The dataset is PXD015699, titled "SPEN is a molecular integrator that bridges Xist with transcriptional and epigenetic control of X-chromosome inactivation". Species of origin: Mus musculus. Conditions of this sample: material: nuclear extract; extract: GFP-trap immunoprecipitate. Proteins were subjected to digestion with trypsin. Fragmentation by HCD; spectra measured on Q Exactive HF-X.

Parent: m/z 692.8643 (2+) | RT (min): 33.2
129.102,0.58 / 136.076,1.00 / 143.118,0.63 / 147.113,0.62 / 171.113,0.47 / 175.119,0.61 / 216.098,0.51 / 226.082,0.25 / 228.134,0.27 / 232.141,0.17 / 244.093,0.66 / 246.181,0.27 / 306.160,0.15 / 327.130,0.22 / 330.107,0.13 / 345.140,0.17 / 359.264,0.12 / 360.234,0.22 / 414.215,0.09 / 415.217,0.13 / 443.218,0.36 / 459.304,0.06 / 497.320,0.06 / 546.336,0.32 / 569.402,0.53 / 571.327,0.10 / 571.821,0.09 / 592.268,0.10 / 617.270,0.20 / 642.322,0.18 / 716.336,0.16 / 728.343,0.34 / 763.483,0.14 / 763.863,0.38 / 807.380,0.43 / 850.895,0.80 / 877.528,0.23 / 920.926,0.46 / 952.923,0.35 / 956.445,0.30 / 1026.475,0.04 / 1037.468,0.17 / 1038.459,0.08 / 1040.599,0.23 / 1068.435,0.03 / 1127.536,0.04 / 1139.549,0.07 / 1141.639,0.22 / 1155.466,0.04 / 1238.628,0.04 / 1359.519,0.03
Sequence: NETYNGHPLLVK
Estimated probability: 0.99
Mods: none
Monoisotopic mass: 1383.7147 Da
Precursor error: -0.4 ppm
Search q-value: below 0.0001
Source protein: THO complex subunit 2 (Thoc2, B1AZI6)
Location: 529-540
Species: Mus musculus
What each peak is:
129.102,0.58 y1-H2O / 136.076,1.00 immonium Y / 143.118,0.63 none / 147.113,0.62 y1 / 171.113,0.47 none / 175.119,0.61 none / 216.098,0.51 a2 / 226.082,0.25 b2-H2O / 228.134,0.27 none / 232.141,0.17 none / 244.093,0.66 b2 / 246.181,0.27 y2 / 306.160,0.15 none / 327.130,0.22 b3-H2O / 330.107,0.13 none / 345.140,0.17 b3 / 359.264,0.12 y3 / 360.234,0.22 none / 414.215,0.09 none / 415.217,0.13 none / 443.218,0.36 none / 459.304,0.06 none / 497.320,0.06 none / 546.336,0.32 none / 569.402,0.53 y5 / 571.327,0.10 y10^2 / 571.821,0.09 none / 592.268,0.10 none / 617.270,0.20 none / 642.322,0.18 none / 716.336,0.16 none / 728.343,0.34 none / 763.483,0.14 y7 / 763.863,0.38 none / 807.380,0.43 none / 850.895,0.80 none / 877.528,0.23 y8 / 920.926,0.46 none / 952.923,0.35 none / 956.445,0.30 none / 1026.475,0.04 b9 / 1037.468,0.17 none / 1038.459,0.08 none / 1040.599,0.23 y9 / 1068.435,0.03 none / 1127.536,0.04 none / 1139.549,0.07 b10 / 1141.639,0.22 y10 / 1155.466,0.04 none / 1238.628,0.04 b11 / 1359.519,0.03 none